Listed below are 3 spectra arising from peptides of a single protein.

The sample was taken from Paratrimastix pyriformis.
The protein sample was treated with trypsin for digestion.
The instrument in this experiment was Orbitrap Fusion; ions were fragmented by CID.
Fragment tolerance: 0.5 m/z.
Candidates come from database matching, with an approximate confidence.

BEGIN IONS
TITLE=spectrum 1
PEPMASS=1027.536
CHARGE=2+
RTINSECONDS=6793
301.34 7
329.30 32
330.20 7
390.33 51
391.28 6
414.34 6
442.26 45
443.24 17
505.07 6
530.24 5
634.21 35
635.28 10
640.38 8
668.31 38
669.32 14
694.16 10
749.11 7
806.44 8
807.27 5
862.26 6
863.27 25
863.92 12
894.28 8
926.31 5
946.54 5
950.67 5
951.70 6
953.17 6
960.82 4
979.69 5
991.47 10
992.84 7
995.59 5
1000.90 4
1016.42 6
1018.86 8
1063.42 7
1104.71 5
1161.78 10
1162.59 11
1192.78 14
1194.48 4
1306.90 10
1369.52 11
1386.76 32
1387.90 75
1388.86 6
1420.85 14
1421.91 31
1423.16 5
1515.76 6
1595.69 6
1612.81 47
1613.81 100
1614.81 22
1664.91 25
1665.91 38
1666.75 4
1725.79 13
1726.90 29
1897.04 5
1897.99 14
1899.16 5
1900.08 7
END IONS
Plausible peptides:
  (tmt)-VLPEPQGIELDEDGSAR 0.99
Ions assigned: 390.33 y4 | 505.07 y5 | 634.21 y6 | 862.26 y8 | 991.47 y9 | 1104.71 y10 | 1161.78 y11 | 1386.76 y13 | 694.16 y13++ | 1515.76 y14 | 1612.81 y15 | 1725.79 y16 | 863.27 y16++ | 329.30 b1 | 442.26 b2 | 668.31 b4 | 950.67 b7 | 1192.78 b9 | 1420.85 b11 | 1664.91 b13 | 1595.69 y15-NH3 | 301.34 a1 | 414.34 a2 | 640.38 a4 | 1018.86 prec-H2O++ | 391.28 y4 13C | 443.24 b2 13C | 635.28 y6 13C | 669.32 b4 13C

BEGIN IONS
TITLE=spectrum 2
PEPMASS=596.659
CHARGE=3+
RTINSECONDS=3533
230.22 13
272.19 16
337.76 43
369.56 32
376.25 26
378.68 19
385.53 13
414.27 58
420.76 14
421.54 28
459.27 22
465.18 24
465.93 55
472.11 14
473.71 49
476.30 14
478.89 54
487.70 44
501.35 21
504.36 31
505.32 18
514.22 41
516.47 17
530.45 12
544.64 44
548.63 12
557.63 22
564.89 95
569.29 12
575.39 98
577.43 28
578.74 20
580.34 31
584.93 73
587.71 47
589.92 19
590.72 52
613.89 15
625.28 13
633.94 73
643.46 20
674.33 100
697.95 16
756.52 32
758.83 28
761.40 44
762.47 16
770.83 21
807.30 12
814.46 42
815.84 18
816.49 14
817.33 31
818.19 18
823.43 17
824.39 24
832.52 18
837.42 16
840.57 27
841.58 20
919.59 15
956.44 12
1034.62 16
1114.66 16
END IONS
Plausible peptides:
  (tmt)-SAAPSLAEASPPAHPR 0.99
Ions assigned: 272.19 y2 | 577.43 y5 | 674.33 y6 | 337.76 y6++ | 761.40 y7 | 832.52 y8 | 459.27 b3 | 643.46 b5 | 756.52 b6 | 956.44 b8 | 478.89 b8++ | 514.22 b9++ | 1114.66 b10 | 758.83 b14++ | 590.72 prec-H2O+++ | 762.47 y7 13C

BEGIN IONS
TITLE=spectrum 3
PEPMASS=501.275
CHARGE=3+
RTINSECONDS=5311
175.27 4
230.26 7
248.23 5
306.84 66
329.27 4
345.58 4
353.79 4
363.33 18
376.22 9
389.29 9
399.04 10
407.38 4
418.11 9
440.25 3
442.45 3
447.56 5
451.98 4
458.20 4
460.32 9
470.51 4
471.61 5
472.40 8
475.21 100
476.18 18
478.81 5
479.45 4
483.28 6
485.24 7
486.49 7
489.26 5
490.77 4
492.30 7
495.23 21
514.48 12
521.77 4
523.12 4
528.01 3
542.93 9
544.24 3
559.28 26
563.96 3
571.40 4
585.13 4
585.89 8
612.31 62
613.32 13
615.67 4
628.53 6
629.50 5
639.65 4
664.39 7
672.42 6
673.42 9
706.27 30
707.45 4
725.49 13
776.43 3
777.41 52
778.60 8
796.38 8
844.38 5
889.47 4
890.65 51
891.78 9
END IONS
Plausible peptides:
  (tmt)-TEVFALHGGWR 0.99
Ions assigned: 418.11 y3 | 475.21 y4 | 612.31 y5 | 306.84 y5++ | 725.49 y6 | 363.33 y6++ | 796.38 y7 | 399.04 y7++ | 472.40 y8++ | 521.77 y9++ | 460.32 b2 | 559.28 b3 | 706.27 b4 | 777.41 b5 | 389.29 b5++ | 890.65 b6 | 514.48 b7++ | 542.93 b8++ | 571.40 b9++ | 664.39 b10++ | 495.23 prec-H2O+++ | 476.18 y4 13C | 613.32 y5 13C | 707.45 b4 13C | 778.60 b5 13C | 891.78 b6 13C

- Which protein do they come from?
  Nuclear pore complex protein (PAPYR_4394, A0ABQ8UPK1).